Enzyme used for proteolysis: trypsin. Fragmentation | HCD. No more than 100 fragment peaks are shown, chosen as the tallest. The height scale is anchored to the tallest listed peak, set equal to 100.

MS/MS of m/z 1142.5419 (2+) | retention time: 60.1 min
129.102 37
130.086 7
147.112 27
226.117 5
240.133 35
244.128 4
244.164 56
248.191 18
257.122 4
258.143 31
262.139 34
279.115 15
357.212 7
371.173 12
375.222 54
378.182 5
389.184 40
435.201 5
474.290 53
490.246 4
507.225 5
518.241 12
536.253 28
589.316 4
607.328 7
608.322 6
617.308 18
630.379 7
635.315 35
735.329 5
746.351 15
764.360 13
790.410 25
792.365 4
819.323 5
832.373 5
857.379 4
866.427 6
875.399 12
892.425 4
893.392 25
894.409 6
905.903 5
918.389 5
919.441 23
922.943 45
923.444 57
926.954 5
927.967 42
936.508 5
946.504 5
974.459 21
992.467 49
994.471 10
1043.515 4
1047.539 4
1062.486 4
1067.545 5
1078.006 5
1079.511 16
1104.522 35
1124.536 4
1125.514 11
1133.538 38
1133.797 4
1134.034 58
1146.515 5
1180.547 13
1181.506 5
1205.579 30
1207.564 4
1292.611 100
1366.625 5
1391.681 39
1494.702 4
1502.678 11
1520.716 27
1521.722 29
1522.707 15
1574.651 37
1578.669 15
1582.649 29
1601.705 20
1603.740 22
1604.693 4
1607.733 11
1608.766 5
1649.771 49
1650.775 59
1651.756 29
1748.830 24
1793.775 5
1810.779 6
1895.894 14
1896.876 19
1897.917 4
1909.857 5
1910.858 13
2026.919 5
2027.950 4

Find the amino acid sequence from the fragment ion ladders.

The neutral mass is 2283.069 Da for the 2+ precursor at m/z 1142.5419.

y ions, from the C-terminus, starting at water plus a proton (19.018):
y1 147.112: +128.094 = K
y2 262.139: +115.027 = D
y3 375.222: +113.083 = L/I
y4 474.290: +99.068 = V
y? 630.379: +156.089 = a gap that could be R, or G + V
y? 790.410: +160.031 = C(+57.02)
y? 919.441: +129.031 = E
y? 1104.522: +185.081 = a gap that could be A + N, or G + Q
y? 1205.579: +101.057 = T
y? 1292.611: +87.032 = S
y? 1391.681: +99.070 = V
y? 1520.716: +129.035 = E
y? 1649.771: +129.055 = E
y? 1748.830: +99.059 = V
y? 1895.894: +147.064 = F
y? 2026.919: +131.025 = M
Last y ion to whole peptide (MH+): 257.16 = a gap that could be E + K, or R + T

b fragments, read from the N-terminus, starting with one proton (1.007):
b2 258.143: +257.136 = a gap that could be A + W, or E + K, or R + T
b3 389.184: +131.041 = M
b4 536.253: +147.069 = F
b5 635.315: +99.062 = V
b6 764.360: +129.045 = E
b7 893.392: +129.032 = E
b8 992.467: +99.075 = V
b9 1079.511: +87.044 = S
b10 1180.547: +101.036 = T
b? 1810.779: +630.232 = a gap that this step does not resolve
b? 1909.857: +99.078 = V
From the last b ion to the whole peptide (MH+, less water): 356.21 = a gap that this step does not resolve

Together the steps give {257.136}MFVEEVST{185.081}EC(+57.02){156.089}VLDK, with each open stretch written as its mass. L is written for L/I.

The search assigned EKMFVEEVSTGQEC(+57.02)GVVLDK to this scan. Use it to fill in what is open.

257.136: EK, 257.138 by calculation
185.081: GQ, 185.080 by calculation
156.089: GV, 156.090 by calculation
The peptide's calculated mass is 2283.076 Da.

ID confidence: 99%
Peak labels: 129.102 -> y1-H2O, 130.086 -> y1-NH3, 147.112 -> y1, 240.133 -> b2-H2O, 244.128 -> y2-H2O, 258.143 -> b2, 262.139 -> y2, 279.115 -> MF internal, 357.212 -> y3-H2O, 371.173 -> b3-H2O, 375.222 -> y3, 378.182 -> MFV internal, 389.184 -> b3, 474.290 -> y4, 507.225 -> MFVE internal, 518.241 -> b4-H2O, 536.253 -> b4, 607.328 -> a5, 617.308 -> b5-H2O, 630.379 -> y6, 635.315 -> b5, 746.351 -> b6-H2O, 764.360 -> b6, 790.410 -> y7, 875.399 -> b7-H2O, 893.392 -> b7, 905.903 -> b16²⁺, 919.441 -> y8, 974.459 -> b8-H2O, 992.467 -> b8, 1062.486 -> b9-NH3, 1078.006 -> y19²⁺, 1079.511 -> b9, 1104.522 -> y10, 1133.538 -> precursor-H2O²⁺, 1134.034 -> precursor-NH3²⁺, 1180.547 -> b10, 1205.579 -> y11, 1292.611 -> y12, 1391.681 -> y13, 1520.716 -> y14, 1521.722 -> y14 13C, 1649.771 -> y15, 1650.775 -> y15 13C, 1748.830 -> y16, 1793.775 -> b16-NH3, 1810.779 -> b16, 1895.894 -> y17, 1909.857 -> b17, 2026.919 -> y18